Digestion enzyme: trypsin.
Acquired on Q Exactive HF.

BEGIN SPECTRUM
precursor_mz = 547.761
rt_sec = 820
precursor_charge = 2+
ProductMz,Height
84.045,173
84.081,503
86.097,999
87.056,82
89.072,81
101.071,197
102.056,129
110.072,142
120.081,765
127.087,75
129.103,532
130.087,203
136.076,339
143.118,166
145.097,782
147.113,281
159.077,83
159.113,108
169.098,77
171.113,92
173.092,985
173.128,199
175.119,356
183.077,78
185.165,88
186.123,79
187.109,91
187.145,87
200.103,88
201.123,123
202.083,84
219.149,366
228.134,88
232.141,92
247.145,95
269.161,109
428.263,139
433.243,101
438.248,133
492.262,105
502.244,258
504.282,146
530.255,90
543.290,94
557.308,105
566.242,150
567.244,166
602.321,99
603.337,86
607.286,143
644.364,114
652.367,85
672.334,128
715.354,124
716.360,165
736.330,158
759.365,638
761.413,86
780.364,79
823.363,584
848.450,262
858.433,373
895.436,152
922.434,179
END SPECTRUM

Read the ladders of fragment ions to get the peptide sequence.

The precursor appears at m/z 547.761 with charge 2+; its neutral mass is 1093.507 Da.

y series | from C-terminus | start H2O + H+ (19.018):
y1 175.119: +156.101 = R
y2 232.141: +57.022 = G
y4 492.262: +260.121 = a gap that may be L/I + M(+15.99), or P + Y (this step gives no order)
y5 607.286: +115.024 = D
y6 736.330: +129.044 = E
y7 823.363: +87.033 = S
y8 922.434: +99.071 = V
Remaining mass between the last y ion and MH+: 172.08 = a gap that may be A + T (this step gives no order)

Result: [172.08]VSED[260.121]GR, incomplete where a mass is shown.

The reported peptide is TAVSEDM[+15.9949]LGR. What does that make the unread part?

172.08: TA, 172.085 by calculation
260.121: M[+15.9949]L, 260.119 by calculation
Its calculated mass is 1093.507 Da, and the precursor gives 1093.507.

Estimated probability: 0.99
Assigned peaks: [(84.045, "imm E-H2O"), (86.097, "imm L/I"), (102.056, "imm E"), (145.097, "a2"), (173.092, "b2"), (175.119, "y1"), (232.141, "y2"), (428.263, "y4-CH4SO"), (492.262, "y4"), (543.290, "y5-CH4SO"), (607.286, "y5"), (672.334, "y6-CH4SO"), (736.330, "y6"), (759.365, "y7-CH4SO"), (823.363, "y7"), (858.433, "y8-CH4SO"), (922.434, "y8")]